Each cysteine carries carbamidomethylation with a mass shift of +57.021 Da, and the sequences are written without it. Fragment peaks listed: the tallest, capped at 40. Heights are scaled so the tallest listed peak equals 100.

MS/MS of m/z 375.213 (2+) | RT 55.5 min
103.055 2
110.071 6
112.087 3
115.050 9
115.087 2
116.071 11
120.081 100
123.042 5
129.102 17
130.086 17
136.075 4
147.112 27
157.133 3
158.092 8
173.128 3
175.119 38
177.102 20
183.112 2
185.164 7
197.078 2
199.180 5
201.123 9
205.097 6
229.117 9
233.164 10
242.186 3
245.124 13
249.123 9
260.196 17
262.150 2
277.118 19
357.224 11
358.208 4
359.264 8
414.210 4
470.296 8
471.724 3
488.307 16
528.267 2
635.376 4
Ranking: {"GGFEVIK": 0.99}
Modifications: none | Backbone bonds with an ion: 5 of 6 | Termini: one end was not made by the enzyme
Annotated peaks:
| m/z | ion |
|---|---|
| 120.081 | Imm-F |
| 147.112 | y1 |
| 177.102 | int. GF-CO |
| 277.118 | int. FE |
| 260.196 | y2 |
| 130.086 | y1-NH3 |
| 129.102 | y1-H2O |
| 488.307 | y4 |
| 201.123 | int. EV-CO |
| 229.117 | int. EV |
| 249.123 | int. FE-CO |
| 115.050 | b2 |
| 470.296 | y4-H2O |
| 359.264 | y3 |
| 205.097 | int. GF |
| 635.376 | y5 |
| 242.186 | y2-H2O |

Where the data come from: The sample was sourced from Arabidopsis thaliana. Cleavage enzyme: trypsin. Instrument: Q Exactive Plus (fragmentation by HCD).